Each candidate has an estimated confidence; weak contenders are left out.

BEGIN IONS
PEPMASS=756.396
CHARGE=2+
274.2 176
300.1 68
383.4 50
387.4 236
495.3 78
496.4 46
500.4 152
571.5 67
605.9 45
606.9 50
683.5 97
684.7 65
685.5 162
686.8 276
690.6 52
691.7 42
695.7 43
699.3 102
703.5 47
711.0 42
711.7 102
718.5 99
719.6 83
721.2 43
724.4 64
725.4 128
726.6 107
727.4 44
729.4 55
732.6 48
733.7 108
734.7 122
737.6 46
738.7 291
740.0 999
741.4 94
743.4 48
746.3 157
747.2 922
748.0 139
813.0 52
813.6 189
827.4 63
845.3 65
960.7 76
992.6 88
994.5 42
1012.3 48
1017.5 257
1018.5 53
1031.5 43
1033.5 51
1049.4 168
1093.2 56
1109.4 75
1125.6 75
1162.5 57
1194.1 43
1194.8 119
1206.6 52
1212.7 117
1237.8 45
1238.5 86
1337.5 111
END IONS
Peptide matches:
  ISGEIATRP[+15.9949]APP[+15.9949]DR (0.30)
  ISGEIATRP[+15.9949]AP[+15.9949]PDR (0.20)
  ISGEIATRPAP[+15.9949]P[+15.9949]DR (0.10)
Same sequence; the site is what is uncertain.
Fragment assignments (first sequence): 387.4 [b4], 500.4 [y4 or b5], 747.2 [prec-H2O^2], 1125.6 [y10], 1194.8 [a12], 1237.8 [y11-NH3]

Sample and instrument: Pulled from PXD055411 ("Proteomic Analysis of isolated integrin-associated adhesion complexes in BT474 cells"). The sample originates from Homo sapiens. Experimental condition: strain: BT474; material: isolated integrin-associated adhesion complexes. Measured on LTQ FT. Fragments were measured at unit resolution, so match them within 0.5 m/z.